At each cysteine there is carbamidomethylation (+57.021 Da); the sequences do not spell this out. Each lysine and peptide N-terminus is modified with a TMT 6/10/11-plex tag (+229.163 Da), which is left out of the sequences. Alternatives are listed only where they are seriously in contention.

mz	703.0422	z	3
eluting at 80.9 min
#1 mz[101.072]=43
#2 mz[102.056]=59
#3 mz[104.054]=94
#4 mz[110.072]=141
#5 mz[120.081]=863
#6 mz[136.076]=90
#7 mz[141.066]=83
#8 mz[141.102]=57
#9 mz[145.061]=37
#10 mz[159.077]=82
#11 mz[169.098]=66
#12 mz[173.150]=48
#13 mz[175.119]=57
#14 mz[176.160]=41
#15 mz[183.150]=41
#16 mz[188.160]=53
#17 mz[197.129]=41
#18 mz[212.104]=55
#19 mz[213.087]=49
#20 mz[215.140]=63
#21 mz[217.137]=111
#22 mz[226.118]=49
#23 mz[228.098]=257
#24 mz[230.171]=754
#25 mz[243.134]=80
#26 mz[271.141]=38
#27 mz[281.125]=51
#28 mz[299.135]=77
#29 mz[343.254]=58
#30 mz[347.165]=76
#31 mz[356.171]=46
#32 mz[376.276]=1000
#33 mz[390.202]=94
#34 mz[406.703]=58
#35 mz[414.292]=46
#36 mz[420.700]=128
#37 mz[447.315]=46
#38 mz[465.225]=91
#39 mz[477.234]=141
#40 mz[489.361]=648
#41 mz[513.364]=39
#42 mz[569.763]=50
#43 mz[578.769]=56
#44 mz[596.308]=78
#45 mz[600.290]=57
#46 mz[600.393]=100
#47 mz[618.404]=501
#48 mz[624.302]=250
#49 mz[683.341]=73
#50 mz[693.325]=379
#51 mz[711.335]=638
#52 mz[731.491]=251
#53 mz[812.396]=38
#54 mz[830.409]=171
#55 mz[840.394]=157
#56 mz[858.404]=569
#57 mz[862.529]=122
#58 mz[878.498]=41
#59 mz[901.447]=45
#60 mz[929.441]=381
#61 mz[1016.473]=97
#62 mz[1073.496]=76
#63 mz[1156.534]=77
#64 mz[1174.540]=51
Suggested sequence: CSFSFASGTAMLELK
Estimated probability: 0.99
Precursor error: +7.2 ppm
Matched intensity: 79%
Cleavages seen: 14 of 14
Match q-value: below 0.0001
Protein match: Titin (Ttn, A2ASS6)
Observed mass: 2106.105 Da
Peak identities:
#1 mz[101.072]=43 none
#2 mz[102.056]=59 immonium E
#3 mz[104.054]=94 immonium M
#4 mz[110.072]=141 none
#5 mz[120.081]=863 immonium F
#6 mz[136.076]=90 none
#7 mz[141.066]=83 internal AS-H2O
#8 mz[141.102]=57 none
#9 mz[145.061]=37 internal SG
#10 mz[159.077]=82 internal AS
#11 mz[169.098]=66 none
#12 mz[173.150]=48 none
#13 mz[175.119]=57 none
#14 mz[176.160]=41 none
#15 mz[183.150]=41 none
#16 mz[188.160]=53 none
#17 mz[197.129]=41 none
#18 mz[212.104]=55 none
#19 mz[213.087]=49 none
#20 mz[215.140]=63 internal LE-CO
#21 mz[217.137]=111 none
#22 mz[226.118]=49 none
#23 mz[228.098]=257 none
#24 mz[230.171]=754 whole tag
#25 mz[243.134]=80 internal LE
#26 mz[271.141]=38 none
#27 mz[281.125]=51 none
#28 mz[299.135]=77 none
#29 mz[343.254]=58 none
#30 mz[347.165]=76 none
#31 mz[356.171]=46 none
#32 mz[376.276]=1000 y1
#33 mz[390.202]=94 b1
#34 mz[406.703]=58 none
#35 mz[414.292]=46 none
#36 mz[420.700]=128 none
#37 mz[447.315]=46 none
#38 mz[465.225]=91 none
#39 mz[477.234]=141 b2
#40 mz[489.361]=648 y2
#41 mz[513.364]=39 none
#42 mz[569.763]=50 none
#43 mz[578.769]=56 none
#44 mz[596.308]=78 a3
#45 mz[600.290]=57 none
#46 mz[600.393]=100 y3-H2O
#47 mz[618.404]=501 y3
#48 mz[624.302]=250 b3
#49 mz[683.341]=73 a4
#50 mz[693.325]=379 b4-H2O
#51 mz[711.335]=638 b4
#52 mz[731.491]=251 y4
#53 mz[812.396]=38 none
#54 mz[830.409]=171 a5
#55 mz[840.394]=157 b5-H2O
#56 mz[858.404]=569 b5
#57 mz[862.529]=122 y5
#58 mz[878.498]=41 none
#59 mz[901.447]=45 a6
#60 mz[929.441]=381 b6
#61 mz[1016.473]=97 b7
#62 mz[1073.496]=76 b8
#63 mz[1156.534]=77 b9-H2O
#64 mz[1174.540]=51 b9

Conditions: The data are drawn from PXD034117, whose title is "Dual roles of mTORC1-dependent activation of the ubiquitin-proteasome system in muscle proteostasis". Sample: Mus musculus. Sample conditions: material: skeletal muscle. The digesting enzyme was trypsin. Source instrument: Q Exactive HF.